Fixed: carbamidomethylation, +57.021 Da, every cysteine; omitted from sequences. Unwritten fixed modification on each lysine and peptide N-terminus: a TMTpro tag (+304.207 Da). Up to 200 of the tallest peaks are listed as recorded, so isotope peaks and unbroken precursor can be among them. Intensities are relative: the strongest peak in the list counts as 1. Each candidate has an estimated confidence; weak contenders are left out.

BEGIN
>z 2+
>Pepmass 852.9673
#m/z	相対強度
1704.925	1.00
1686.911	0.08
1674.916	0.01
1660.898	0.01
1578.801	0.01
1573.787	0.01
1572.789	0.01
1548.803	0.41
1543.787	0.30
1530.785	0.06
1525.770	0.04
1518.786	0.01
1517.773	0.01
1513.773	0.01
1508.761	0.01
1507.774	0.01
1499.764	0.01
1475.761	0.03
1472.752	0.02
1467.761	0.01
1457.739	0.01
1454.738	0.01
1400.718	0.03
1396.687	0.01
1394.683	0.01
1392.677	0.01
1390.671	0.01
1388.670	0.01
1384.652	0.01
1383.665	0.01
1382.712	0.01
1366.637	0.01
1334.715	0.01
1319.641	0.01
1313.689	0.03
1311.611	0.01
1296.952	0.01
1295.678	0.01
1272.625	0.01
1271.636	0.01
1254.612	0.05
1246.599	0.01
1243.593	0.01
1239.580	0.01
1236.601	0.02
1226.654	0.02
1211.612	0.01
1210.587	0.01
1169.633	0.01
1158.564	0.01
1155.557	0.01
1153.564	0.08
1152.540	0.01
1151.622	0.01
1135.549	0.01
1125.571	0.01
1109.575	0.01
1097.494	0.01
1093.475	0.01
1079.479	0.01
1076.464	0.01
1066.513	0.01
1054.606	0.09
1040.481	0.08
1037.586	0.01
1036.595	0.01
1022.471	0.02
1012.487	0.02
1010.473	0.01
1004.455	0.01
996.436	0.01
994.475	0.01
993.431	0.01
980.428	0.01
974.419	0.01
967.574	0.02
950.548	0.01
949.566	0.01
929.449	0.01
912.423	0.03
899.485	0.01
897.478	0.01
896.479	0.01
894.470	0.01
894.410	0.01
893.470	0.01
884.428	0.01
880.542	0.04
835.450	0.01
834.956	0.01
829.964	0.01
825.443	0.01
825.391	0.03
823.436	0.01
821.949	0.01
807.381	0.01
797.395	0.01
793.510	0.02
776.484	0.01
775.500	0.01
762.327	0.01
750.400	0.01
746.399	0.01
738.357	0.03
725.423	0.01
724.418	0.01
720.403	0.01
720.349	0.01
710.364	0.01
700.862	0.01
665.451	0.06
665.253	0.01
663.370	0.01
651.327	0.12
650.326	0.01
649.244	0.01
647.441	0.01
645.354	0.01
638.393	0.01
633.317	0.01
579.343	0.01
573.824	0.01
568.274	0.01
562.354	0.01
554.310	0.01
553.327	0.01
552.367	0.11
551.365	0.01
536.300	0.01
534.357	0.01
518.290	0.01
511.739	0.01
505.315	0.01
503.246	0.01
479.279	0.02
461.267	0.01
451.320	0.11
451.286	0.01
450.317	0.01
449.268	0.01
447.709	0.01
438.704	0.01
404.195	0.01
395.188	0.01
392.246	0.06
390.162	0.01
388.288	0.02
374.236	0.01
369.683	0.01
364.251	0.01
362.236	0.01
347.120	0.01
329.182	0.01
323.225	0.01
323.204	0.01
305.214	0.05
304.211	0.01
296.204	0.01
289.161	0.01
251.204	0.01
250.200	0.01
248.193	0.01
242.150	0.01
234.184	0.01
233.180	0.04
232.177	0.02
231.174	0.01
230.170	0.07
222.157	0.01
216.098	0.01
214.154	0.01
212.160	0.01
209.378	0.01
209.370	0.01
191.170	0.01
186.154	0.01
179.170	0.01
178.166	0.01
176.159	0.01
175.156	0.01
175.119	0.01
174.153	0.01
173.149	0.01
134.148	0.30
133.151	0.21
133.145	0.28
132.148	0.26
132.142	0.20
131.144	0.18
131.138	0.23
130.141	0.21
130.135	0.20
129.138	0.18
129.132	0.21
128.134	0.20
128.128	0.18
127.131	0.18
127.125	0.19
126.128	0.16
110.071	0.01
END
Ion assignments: 451.320 [y_1 +K], 552.367 [y_2 +T], 665.451 [y_3 +L], 793.510 [y_4 +Q], 880.542 [y_5 +S], 967.574 [y_6 +S], 1054.606 [y_7 +S], 1169.633 [y_8 +D], 1226.654 [y_9 +G], 1313.689 [y_10 +S], 392.246 [b_1 +S], 479.279 [b_2 +S], 536.300 [b_3 +G], 651.327 [b_4 +D], 738.357 [b_5 +S], 825.391 [b_6 +S], 912.423 [b_7 +S], 1040.481 [b_8 +Q], 1153.564 [b_9 +L], 1254.612 [b_10 +T], 534.357 [y_2-H2O], 647.441 [y_3-H2O], 775.500 [y_4-H2O], 776.484 [y_4-NH3], 949.566 [y_6-H2O], 950.548 [y_6-NH3], 1036.595 [y_7-H2O], 1151.622 [y_8-H2O], 1295.678 [y_10-H2O], 461.267 [b_2-H2O], 518.290 [b_3-H2O], 633.317 [b_4-H2O], 720.349 [b_5-H2O], 807.381 [b_6-H2O], 894.410 [b_7-H2O], 1022.471 [b_8-H2O], 1135.549 [b_9-H2O], 1236.601 [b_10-H2O], 364.251 [a_1], 451.286 [a_2], 710.364 [a_5], 797.395 [a_6], 884.428 [a_7], 1012.487 [a_8], 1125.571 [a_9], 1704.925 [precursor], 329.182 [internal SQL], 347.120 [internal SGDS], 390.162 [internal SSSQ], 305.214 [intact tag], 126.128 [reporter ion], 127.125 [reporter ion], 127.131 [reporter ion], 128.128 [reporter ion], 128.134 [reporter ion], 129.132 [reporter ion], 129.138 [reporter ion], 130.135 [reporter ion], 130.141 [reporter ion], 131.138 [reporter ion], 131.144 [reporter ion], 132.142 [reporter ion], 132.148 [reporter ion], 133.145 [reporter ion], 133.151 [reporter ion], 134.148 [reporter ion]
Best candidate: SSGDSSSQLTK (confidence 99%)
PTMs: only the fixed ones | Monoisotopic mass: 1703.9187 Da | Matched intensity: 79% | Backbone bonds with an ion: 10 of 10 | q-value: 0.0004 | Protein match: CAP-Gly domain-containing linker protein 1 isoform X1 (CLIP1, A0A9F5INY3) | Protein's organism: Python bivittatus | Observed mass: 1703.920 Da | Order not fixed by the main ion series: none

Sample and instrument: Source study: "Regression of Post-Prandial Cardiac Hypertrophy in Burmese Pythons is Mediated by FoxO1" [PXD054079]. Species: Python bivittatus. The study asks how post-prandial cardiac hypertrophy in Burmese pythons regresses during fasting after a meal. Python ventricular tissue from several feeding timepoints (2 pythons per timepoint, 2 preparations per ventricle) was profiled by TMT-based proteomics alongside transcriptomics, and FoxO1 function was tested in cultured cardiomyocytes treated with post-fed python plasma. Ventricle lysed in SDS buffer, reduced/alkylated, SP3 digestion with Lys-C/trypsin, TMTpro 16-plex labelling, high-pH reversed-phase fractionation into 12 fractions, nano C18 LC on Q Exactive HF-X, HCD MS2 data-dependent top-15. Sample details: material: heart ventricle tissue; mixed: pooled feeding timepoints (TMT multiplex). Peptides were produced with trypsin as the protease. MS used: Q Exactive HF-X. Fragments with a clear isotope pattern were recalculated as singly charged ions.